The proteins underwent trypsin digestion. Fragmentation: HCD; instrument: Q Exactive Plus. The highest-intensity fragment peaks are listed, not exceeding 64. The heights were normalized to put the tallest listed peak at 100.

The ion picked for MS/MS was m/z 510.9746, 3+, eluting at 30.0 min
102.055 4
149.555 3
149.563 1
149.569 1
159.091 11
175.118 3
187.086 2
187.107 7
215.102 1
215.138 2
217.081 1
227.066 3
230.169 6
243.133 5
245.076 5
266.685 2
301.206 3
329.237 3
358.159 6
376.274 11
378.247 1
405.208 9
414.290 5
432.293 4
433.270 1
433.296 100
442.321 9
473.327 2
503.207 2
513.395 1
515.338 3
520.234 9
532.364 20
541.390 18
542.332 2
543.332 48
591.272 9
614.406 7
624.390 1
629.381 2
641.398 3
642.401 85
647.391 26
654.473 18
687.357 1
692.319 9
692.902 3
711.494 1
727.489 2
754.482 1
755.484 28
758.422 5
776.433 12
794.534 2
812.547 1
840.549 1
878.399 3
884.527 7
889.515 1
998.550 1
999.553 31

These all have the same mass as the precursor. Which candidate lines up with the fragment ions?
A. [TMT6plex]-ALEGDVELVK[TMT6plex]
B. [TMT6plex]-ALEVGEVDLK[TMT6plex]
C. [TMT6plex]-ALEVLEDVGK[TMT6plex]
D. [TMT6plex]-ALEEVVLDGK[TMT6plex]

C fits best. The matched b and y ions number 4 for A, 6 for B, 14 for C and 5 for D.

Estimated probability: 99%
Assignments: 102.055 imm. E, 187.107 int. DV-CO, 215.102 int. DV, 215.138 int. LE-CO, 217.081 int. ED-CO, 227.066 int. ED-H2O, 230.169 whole tag, 243.133 int. LE, 245.076 int. ED, 266.685 y3 2+, 301.206 b1, 358.159 int. LED, 376.274 y1, 414.290 b2, 433.296 y2, 515.338 a3, 532.364 y3, 543.332 b3, 614.406 a4, 624.390 b4-H2O, 629.381 y4-H2O, 642.401 b4, 647.391 y4, 727.489 a5, 755.484 b5, 758.422 y5-H2O, 776.433 y5, 884.527 b6, 889.515 y6, 999.553 b7